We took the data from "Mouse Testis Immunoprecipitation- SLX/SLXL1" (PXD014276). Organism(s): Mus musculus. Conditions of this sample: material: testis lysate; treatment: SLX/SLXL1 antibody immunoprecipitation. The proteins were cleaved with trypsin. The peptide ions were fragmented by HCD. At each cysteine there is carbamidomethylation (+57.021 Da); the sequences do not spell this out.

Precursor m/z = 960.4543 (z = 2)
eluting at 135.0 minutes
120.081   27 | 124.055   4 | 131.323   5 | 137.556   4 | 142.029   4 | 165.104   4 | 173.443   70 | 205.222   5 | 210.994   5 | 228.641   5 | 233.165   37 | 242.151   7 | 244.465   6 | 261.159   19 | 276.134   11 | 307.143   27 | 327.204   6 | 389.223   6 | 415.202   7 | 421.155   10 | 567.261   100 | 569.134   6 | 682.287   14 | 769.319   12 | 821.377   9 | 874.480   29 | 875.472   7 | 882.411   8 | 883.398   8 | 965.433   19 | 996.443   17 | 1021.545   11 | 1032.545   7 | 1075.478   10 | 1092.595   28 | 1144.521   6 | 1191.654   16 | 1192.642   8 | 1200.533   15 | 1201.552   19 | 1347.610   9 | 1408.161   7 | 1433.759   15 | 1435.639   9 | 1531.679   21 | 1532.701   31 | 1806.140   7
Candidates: {"LFQPSFGFNLSDPYCK": "99%"}
Mods: only the fixed ones
Calculated mass: 1918.8924 Da
Error: +0.9 ppm
Intensity explained: 48%
From protein: Fibrous sheath-interacting protein 2-like (Fsip2l, A2AF73)
Protein positions: 76-91
Organism: Mus musculus
Observed mass: 1918.894 Da
Order taken from the database: L1-F2, P4-S5, G7-F8, P13-Y14, C15-K16
Identified fragments:
120.08 → F immonium
233.17 → a2
261.16 → b2
276.13 → int. FQ
307.14 → y2
389.22 → b3
421.16 → int. PYC
567.26 → y4
682.29 → y5
769.32 → y6
821.38 → y14-H2O²⁺
882.41 → y7
996.44 → y8
1200.53 → y10
1347.61 → y11
1531.68 → y13